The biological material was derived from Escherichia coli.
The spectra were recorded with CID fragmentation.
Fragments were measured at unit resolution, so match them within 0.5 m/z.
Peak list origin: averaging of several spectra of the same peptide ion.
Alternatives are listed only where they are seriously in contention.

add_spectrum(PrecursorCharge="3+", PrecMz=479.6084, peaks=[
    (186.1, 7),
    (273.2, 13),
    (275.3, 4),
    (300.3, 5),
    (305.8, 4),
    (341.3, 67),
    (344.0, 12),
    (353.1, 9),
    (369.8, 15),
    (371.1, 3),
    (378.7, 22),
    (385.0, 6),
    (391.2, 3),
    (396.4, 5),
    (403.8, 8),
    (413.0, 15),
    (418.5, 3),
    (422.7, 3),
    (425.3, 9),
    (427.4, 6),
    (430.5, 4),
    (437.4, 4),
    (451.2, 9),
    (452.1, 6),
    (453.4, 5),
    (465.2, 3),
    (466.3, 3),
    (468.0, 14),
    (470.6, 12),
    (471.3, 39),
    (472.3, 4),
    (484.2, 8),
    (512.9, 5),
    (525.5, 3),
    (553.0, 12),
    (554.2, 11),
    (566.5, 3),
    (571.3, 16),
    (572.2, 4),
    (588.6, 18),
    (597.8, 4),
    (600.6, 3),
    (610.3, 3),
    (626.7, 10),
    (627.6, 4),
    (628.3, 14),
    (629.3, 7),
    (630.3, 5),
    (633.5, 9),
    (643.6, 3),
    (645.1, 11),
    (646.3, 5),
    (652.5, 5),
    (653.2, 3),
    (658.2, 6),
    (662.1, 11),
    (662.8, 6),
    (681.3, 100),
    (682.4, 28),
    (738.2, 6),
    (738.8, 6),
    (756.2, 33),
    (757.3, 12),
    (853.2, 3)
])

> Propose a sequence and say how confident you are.
LADIASGQPLPVAGK - 0.99

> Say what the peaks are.
- 471.3: y5
- 681.3: y7
- 341.3: y7^2
- 512.9: y11^2
- 626.7: y13^2
- 662.1: y14^2
- 413.0: b4
- 484.2: b5
- 571.3: b6
- 628.3: b7
- 756.2: b8
- 378.7: b8^2
- 186.1: y2-H2O
- 369.8: b8-H2O^2
- 472.3: y5 13C
- 572.2: b6 13C
- 629.3: b7 13C
- 682.4: y7 13C
- 757.3: b8 13C